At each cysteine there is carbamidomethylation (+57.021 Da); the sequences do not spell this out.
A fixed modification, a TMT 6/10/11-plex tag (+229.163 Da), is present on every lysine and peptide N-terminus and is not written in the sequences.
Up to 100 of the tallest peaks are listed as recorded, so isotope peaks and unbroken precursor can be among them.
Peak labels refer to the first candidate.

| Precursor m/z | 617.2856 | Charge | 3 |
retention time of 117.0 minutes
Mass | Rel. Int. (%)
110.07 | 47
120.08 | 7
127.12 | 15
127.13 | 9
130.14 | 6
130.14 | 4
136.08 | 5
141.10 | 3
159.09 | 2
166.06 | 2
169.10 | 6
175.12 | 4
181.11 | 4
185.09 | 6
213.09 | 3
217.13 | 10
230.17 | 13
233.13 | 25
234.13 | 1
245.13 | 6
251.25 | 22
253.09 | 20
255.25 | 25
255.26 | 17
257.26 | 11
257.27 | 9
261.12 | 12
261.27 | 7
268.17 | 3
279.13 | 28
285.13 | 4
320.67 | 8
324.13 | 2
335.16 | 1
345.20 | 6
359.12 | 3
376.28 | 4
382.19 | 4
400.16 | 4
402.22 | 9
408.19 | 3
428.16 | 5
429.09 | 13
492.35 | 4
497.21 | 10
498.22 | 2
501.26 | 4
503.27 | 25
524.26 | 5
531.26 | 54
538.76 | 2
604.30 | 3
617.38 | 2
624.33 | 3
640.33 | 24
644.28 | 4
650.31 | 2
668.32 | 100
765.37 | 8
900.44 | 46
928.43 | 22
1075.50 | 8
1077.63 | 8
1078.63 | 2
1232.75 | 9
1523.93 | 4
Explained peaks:
y2 +PY	279.13
b1 +D	345.20
b2 +G	402.22
b3 +E	531.26
b4 +H	668.32
b5 +P	765.37
b6 +Y	928.43
b7 +F	1075.50
y2-H2O	261.12
b4-H2O	650.31
a3	503.27
a4	640.33
a6	900.44
DP-CO internal	185.09
DP internal	213.09
FP-CO internal	217.13
FP internal	245.13
HD internal	253.09
FH internal	285.13
GEH internal	324.13
PFH internal	382.19
FHD internal	400.16
PYF internal	408.19
PFHD internal	497.21
imm. H	110.07
imm. F	120.08
imm. Y	136.08
tag ion	230.17
tag reporter	127.12
tag reporter	127.13
tag reporter	130.14
tag reporter	130.14
PFHD internal iso1	498.22
Best match: DGEHPYFPFHDPY
Confidence in the match: confident, 99%
PTMs: only the fixed ones
Calculated mass: 1848.8310 Da
Bonds covered: 8 of 12
Species: Cyprinodon variegatus

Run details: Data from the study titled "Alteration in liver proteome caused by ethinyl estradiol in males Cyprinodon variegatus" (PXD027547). The sample was obtained from Cyprinodon variegatus. The sample: run type: fraction series; material: liver; sex: male; TMT mix: 5 ethinyl estradiol 100 ng/L pools and 5 solvent control (DMSO) pools; time: 7 days exposure. Protein cleavage by trypsin. Source instrument: LTQ Orbitrap Elite.